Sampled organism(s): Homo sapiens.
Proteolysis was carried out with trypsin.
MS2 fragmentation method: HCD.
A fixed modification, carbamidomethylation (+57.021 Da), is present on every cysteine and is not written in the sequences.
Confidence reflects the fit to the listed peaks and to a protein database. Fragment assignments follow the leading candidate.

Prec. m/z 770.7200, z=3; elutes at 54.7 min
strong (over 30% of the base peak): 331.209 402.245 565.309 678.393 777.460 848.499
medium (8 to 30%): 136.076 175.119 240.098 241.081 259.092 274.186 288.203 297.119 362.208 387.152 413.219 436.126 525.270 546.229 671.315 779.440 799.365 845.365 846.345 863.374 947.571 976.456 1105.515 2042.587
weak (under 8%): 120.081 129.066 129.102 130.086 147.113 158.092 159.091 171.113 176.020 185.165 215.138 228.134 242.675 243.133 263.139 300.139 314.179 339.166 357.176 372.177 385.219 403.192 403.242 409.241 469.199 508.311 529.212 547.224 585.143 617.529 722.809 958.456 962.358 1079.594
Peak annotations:
  175.119 y1+ +R
  274.186 y2+ +V
  331.209 y3+ +G
  402.245 y4+ +A
  565.309 y5+ +Y
  678.393 y6+ +I
  777.460 y7+ +V
  848.499 y8+ +A
  947.571 y9+ +V
  863.374 b8+
  976.456 b9+ +I
  314.179 y3-NH3+
  385.219 y4-NH3+
  297.119 b3-NH3+
  546.229 b5-H2O+
  845.365 b8-H2O+
  846.345 b8-NH3+
  158.092 a2+
  129.066 int. AG
  171.113 int. VA
  215.138 int. IE-CO
  228.134 int. QV
  241.081 int. EE-H2O
  243.133 int. IE
  259.092 int. EE
  300.139 int. PMA
  339.166 int. EQV-H2O
  357.176 int. EQV
  372.177 int. IEE
  387.152 int. EEQ
  413.219 int. PMAI
  136.076 imm(Y)
Candidate: QGQYSPMAIEEQVAVIYAGVR with an M+1 precursor - 55%; or QGQYSPMAIEEQ(+0.98)VAVIYAGVR - 35%
A deamidated peptide is hard to tell from a heavier isotope of the unmodified one.
Species: Homo sapiens; Observed mass: 2309.138 Da (M+1 peak)